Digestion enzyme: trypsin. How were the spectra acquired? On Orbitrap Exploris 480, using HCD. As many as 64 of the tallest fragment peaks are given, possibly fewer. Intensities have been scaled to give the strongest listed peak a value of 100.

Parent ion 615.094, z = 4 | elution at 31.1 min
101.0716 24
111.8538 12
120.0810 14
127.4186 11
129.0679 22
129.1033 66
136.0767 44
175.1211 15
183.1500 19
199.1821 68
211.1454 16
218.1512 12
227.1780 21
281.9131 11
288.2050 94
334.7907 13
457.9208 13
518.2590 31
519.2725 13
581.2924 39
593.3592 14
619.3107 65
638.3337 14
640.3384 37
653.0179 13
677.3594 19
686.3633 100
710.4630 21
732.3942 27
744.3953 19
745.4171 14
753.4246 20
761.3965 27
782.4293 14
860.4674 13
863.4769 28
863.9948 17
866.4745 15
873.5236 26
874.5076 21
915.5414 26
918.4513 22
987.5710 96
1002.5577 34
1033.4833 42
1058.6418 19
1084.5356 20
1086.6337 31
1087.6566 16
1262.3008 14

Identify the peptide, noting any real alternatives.
LLIRVDYNVPLKDGEITDDLR
Estimated confidence: high
Next best: none

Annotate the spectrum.
imm(Y) = 136.0767; y1+ = 175.1211; internal-PL-CO = 183.1500; a2+ = 199.1821; internal-PL = 211.1454; b2+ = 227.1780; y2+ = 288.2050; y4+ = 518.2590; y10++ = 581.2924; y5+ = 619.3107; y12-H2O++ = 677.3594; y12++ = 686.3633; b6+ = 710.4630; y6+ = 732.3942; y19+++ = 744.3953; b15++ = 863.4769; b7+ = 873.5236; y8+ = 918.4513; b8+ = 987.5710; y9+ = 1033.4833; a9+ = 1058.6418; b9+ = 1086.6337

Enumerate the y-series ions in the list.
y1, y2, y4, y5, y6, y8, y9, y10, y12 and y19.

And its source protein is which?
Phosphoglycerate kinase (pgk, A0A4P6HL23, Solidesulfovibrio carbinolicus), residues 16 to 36.

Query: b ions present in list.
b2, b6, b7, b8, b9 and b15.